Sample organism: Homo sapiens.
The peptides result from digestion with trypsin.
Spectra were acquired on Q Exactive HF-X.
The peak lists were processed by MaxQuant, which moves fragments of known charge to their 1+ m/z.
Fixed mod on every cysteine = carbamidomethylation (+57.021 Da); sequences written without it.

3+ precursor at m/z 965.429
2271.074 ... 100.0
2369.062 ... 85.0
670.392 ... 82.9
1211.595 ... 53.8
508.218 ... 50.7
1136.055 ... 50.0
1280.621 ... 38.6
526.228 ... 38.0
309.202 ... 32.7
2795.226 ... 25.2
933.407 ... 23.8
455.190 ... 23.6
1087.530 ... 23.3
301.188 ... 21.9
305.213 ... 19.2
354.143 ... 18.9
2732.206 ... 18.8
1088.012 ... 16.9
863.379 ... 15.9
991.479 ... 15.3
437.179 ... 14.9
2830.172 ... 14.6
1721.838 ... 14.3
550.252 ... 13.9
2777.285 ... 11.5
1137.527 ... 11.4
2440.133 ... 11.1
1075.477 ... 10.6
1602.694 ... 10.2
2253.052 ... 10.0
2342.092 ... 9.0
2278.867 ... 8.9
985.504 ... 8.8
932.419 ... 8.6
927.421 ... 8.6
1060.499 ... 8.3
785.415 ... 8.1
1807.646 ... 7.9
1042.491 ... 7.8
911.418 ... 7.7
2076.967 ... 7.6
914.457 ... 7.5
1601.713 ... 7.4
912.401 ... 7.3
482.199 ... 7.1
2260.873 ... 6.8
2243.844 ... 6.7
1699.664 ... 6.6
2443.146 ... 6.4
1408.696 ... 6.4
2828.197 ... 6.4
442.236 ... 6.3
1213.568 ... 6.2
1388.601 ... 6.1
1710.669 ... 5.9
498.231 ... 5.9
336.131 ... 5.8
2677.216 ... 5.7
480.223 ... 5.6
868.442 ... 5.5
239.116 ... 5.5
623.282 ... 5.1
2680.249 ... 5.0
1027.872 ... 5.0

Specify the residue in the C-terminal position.
R (arginine).

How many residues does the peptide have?
Its length is 26 residues.

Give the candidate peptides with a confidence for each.
* SEHTAPPPEEPTDKS[Phospho]PEAEDPLGVER (99%)

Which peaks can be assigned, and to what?
670.392 y6 | 785.415 y7 | 914.457 y8 | 985.504 y9 | 1211.595 y11 | 2369.062 y21 | 354.143 b3 | 455.190 b4 | 526.228 b5 | 623.282 b6 | 1075.477 b10 | 1388.601 b13 | 1280.621 y12-H3PO4 | 1721.838 y16-H3PO4 | 2076.967 y19-H3PO4 | 1087.530 y20-H3PO4^2 | 2271.074 y21-H3PO4 | 1136.055 y21-H3PO4^2 | 2443.146 y23-H3PO4 | 336.131 b3-H2O | 437.179 b4-H2O | 508.218 b5-H2O | 498.231 a5 | 239.116 internal HT | 550.252 internal PPPEE

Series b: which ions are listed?
b3, b4, b5, b6, b10 and b13.